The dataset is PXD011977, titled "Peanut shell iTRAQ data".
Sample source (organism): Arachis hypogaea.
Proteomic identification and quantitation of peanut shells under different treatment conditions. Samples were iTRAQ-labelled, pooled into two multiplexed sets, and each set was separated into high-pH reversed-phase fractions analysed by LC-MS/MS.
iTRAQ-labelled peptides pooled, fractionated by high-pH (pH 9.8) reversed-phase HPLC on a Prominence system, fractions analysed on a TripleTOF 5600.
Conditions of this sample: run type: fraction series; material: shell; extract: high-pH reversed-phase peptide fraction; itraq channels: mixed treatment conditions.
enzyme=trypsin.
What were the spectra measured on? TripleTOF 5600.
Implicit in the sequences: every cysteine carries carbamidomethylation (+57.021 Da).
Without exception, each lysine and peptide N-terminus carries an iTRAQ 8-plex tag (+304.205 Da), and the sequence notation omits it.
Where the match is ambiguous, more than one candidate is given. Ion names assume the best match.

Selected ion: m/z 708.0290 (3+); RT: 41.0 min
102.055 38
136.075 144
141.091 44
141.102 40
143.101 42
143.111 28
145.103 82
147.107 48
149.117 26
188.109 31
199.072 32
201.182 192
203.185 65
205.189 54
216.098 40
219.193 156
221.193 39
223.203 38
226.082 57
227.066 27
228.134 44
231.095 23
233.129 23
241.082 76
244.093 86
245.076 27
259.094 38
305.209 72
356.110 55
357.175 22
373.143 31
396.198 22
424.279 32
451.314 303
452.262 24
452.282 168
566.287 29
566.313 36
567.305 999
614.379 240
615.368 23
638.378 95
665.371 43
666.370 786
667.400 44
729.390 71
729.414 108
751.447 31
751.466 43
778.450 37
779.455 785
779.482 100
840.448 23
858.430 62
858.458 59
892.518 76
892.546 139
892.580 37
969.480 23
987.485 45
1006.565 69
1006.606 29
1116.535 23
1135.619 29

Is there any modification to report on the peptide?
None to report.

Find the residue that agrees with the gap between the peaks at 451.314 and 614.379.
Gap: 163.065 | Match: tyrosine (Y) | Residue mass: 163.063

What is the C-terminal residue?
Residue: lysine (K).

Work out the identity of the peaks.
  451.31 y1
  614.38 y2
  729.41 y3
  858.46 y4
  987.49 y5
  1116.54 y6
  452.28 b1
  567.31 b2
  666.37 b3
  779.46 b4
  892.55 b5
  1006.61 b6
  1135.62 b7
  840.45 y4-H2O
  969.48 y5-H2O
  424.28 a1
  638.38 a3
  751.47 a4
  216.10 internal NE-CO
  226.08 internal NE-H2O
  227.07 internal ED-H2O
  228.13 internal IN
  231.10 internal EE-CO
  241.08 internal EE-H2O
  244.09 internal NE
  245.08 internal ED
  259.09 internal EE
  357.18 internal INE
  102.06 imm E
  136.08 imm Y
  305.21 tag ion

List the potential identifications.
FDVLINEEEDYK - confident

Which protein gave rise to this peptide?
Tyrosinase copper-binding domain-containing protein (Ahy_A03g010959, A0A445DP80), residues 486 to 497; number of other genes with the same peptide: 1.

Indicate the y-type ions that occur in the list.
y1, y2, y3, y4, y5 and y6.

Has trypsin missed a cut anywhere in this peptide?
Zero missed sites.

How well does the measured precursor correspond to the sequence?
A theoretical m/z of 708.0437 puts the error at -20.7 ppm.